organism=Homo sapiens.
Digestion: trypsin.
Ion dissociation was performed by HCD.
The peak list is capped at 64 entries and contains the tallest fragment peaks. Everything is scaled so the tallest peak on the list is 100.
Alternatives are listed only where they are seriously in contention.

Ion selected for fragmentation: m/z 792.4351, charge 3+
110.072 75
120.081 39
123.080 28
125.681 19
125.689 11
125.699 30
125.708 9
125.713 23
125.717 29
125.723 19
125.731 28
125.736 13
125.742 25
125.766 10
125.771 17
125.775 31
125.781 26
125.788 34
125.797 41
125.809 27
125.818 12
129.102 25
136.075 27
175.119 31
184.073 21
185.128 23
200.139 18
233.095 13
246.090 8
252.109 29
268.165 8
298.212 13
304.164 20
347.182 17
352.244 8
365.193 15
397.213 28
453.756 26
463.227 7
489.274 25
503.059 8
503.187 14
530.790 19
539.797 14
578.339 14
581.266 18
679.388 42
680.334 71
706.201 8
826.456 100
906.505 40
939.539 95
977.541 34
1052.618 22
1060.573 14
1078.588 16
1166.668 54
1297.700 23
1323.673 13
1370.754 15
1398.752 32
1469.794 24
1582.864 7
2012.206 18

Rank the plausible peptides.
HNLSEVLLATMNILFTQFKR [99%]

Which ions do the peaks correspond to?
{"175.119": "y1", "578.339": "y4", "679.388": "y5", "826.456": "y6", "939.539": "y7", "1052.618": "y8", "1166.668": "y9", "1297.700": "y10", "1398.752": "y11", "1469.794": "y12", "1582.864": "y13", "252.109": "b2", "365.193": "b3", "581.266": "b5", "680.334": "b6", "397.213": "b7^2", "906.505": "b8", "453.756": "b8^2", "977.541": "b9", "489.274": "b9^2", "1078.588": "b10", "539.797": "b10^2", "1323.673": "b12", "347.182": "b3-H2O", "1060.573": "b10-H2O", "530.790": "b10-H2O^2", "185.128": "LA internal", "233.095": "TM internal", "246.090": "MN internal", "298.212": "LLA internal", "110.072": "H immonium", "120.081": "F immonium"}

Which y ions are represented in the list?
y1, y4, y5, y6, y7, y8, y9, y10, y11, y12 and y13.

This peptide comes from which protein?
Nuclear pore complex protein Nup93 (NUP93, Q8N1F7), residues 743 to 762.

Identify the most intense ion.
The peak at m/z 826.456 is the ion y6, which here means the last 6 residues (FTQFKR), charge 1+.

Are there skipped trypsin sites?
1, on the C-terminal side of K19.